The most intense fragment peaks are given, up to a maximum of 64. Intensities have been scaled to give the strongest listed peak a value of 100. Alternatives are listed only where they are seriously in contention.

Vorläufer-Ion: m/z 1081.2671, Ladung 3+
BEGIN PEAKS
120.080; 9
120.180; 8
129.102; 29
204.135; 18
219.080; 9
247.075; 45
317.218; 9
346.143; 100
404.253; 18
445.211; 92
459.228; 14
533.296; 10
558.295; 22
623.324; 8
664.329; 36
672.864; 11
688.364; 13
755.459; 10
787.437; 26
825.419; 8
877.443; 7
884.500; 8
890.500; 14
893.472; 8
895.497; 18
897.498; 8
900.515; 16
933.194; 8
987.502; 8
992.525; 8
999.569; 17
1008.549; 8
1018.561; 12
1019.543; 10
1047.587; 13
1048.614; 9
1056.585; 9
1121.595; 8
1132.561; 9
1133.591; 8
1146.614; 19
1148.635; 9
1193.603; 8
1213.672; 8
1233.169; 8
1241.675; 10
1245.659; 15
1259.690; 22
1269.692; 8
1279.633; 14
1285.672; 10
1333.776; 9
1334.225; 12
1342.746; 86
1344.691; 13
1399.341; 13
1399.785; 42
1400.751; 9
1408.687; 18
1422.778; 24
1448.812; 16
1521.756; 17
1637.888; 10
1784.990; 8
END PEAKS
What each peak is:
| m/z | ion |
|---|---|
| 204.135 | y2 |
| 317.218 | y3 |
| 404.253 | y4 |
| 533.296 | y5 |
| 664.329 | y6 |
| 890.500 | y8 |
| 1018.561 | y9 |
| 1146.614 | y10 |
| 1259.690 | y11 |
| 1422.778 | y12 |
| 1637.888 | y14 |
| 1784.990 | y15 |
| 1148.635 | y20^2+ |
| 1342.746 | y23^2+ |
| 1448.812 | y25^2+ |
| 247.075 | b2 |
| 346.143 | b3 |
| 445.211 | b4 |
| 558.295 | b5 |
| 1132.561 | b10 |
| 1245.659 | b11 |
| 623.324 | b11^2+ |
| 672.864 | b12^2+ |
| 1233.169 | b21^2+ |
| 129.102 | y1-18 |
| 1241.675 | y11-18 |
| 1334.225 | y23-17^2+ |
| 219.080 | a2 |
| 688.364 | int(PYKDAL) |
| 120.080 | immonium F |
Best candidate: DMVVLPYKDALVLFSKYLQQLIMESLGK, probability 0.90
Theoretical neutral mass: 3240.7542 Da; Matched intensity: 63%; Cleavages seen: 21 of 27; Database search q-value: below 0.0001; Precursor neutral mass: 3240.779 Da; Residues the ladder does not order: D1-M2, P6-K8, D9-A10, S15-K16, G27-K28

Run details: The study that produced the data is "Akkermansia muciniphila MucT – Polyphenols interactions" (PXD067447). Sample organism: Akkermansia muciniphila ATCC BAA-835. The sample: strain: MucT (ATCC BAA-835); material: cells; medium: basal medium; treatment: vehicle control; time: 12 h. Protease: trypsin. How were the spectra acquired? On Orbitrap Exploris 480, using HCD.